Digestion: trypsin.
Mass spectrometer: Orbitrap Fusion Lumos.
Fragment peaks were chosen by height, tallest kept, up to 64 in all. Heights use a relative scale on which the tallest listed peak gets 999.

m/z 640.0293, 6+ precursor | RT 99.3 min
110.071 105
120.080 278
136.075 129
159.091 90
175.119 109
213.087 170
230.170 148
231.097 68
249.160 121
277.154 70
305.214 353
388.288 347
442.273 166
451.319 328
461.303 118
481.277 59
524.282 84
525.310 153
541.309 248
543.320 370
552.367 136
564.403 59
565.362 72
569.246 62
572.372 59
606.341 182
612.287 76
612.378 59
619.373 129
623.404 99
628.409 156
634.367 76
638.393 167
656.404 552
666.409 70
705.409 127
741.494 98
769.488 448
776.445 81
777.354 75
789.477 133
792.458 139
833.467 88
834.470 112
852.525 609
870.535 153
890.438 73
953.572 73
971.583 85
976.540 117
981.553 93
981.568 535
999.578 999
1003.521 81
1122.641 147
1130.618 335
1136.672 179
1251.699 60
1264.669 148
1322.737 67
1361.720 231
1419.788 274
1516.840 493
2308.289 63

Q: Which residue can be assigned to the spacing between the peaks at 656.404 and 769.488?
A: The observed gap, 113.084, agrees with the residue mass of leucine or isoleucine (L/I), 113.084.

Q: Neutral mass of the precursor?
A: Using (m/z − 1.00728) × 6, the mass is 3834.132 Da.

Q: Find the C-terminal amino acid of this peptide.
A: It is arginine (R).

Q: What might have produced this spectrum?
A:
* [+304.2071]-HTLITEMVALNPDFK[+304.2071]PPADYK[+304.2071]PPATR (99%)

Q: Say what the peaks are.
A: 999.578 b6, 852.525 b5-H2O, 656.404 b3, 981.568 b6-H2O, 1516.840 y11, 769.488 b4, 543.320 b2, 305.214 tag ion, 1130.618 b7, 120.080 immonium F, 1419.788 y10, 541.309 y5, 606.341 b8-H2O 2+, 1136.672 y7, 213.087 internal-PD, 638.393 b3-H2O, 442.273 b1, 628.409 a3, 525.310 b2-H2O, 870.535 b5, 792.458 internal-PDFK[+304.2071], 136.075 immonium Y, 976.540 internal-PPADYK[+304.2071], 175.119 y1, 110.071 immonium H, 741.494 a4, 971.583 a6, 524.282 y5-NH3, 231.097 internal-TE, 1322.737 y9, 2308.289 y15, 1251.699 y8

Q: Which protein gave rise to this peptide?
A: Splicing factor 1 (Sf1, Q64213), residues 110 to 135.